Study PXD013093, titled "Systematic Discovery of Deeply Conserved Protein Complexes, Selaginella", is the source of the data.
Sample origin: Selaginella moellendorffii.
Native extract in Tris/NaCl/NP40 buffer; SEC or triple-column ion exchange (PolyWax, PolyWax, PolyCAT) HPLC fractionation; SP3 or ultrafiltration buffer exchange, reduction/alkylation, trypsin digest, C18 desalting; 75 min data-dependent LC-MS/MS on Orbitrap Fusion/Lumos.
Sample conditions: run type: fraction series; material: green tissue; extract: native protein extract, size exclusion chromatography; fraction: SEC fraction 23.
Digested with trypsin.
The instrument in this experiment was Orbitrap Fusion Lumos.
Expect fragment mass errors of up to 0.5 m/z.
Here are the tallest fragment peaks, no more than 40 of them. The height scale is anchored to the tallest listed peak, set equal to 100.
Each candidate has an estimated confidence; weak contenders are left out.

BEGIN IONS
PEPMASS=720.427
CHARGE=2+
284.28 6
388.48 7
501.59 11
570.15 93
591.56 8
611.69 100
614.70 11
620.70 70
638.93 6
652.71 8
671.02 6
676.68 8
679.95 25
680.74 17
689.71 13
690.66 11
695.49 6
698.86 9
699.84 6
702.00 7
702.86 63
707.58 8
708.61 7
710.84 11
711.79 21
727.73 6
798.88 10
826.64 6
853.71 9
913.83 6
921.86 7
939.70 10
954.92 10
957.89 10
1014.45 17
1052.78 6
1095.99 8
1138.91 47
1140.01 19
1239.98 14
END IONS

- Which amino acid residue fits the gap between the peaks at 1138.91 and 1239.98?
  The observed gap, 101.07, agrees with the residue mass of threonine (T), 101.05.

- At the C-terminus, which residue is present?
  Lysine, K.

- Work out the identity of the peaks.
  y11-18^2 at 611.69; y10^2 at 570.15; y11^2 at 620.70; y10 at 1138.91; precursor-18^2 at 711.79; y10+i at 1140.01; y11 at 1239.98; y4 at 501.59; y5 at 614.70; y7 at 798.88; b9 at 939.70; b9-18 at 921.86; y3 at 388.48; b10 at 1052.78; y8 at 913.83; y6 at 727.73; y12^2 at 671.02; b8 at 826.64; b3-18 at 284.28; b7-18 at 695.49

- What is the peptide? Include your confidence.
  VTTPQDALLLLQK
How sure: 99%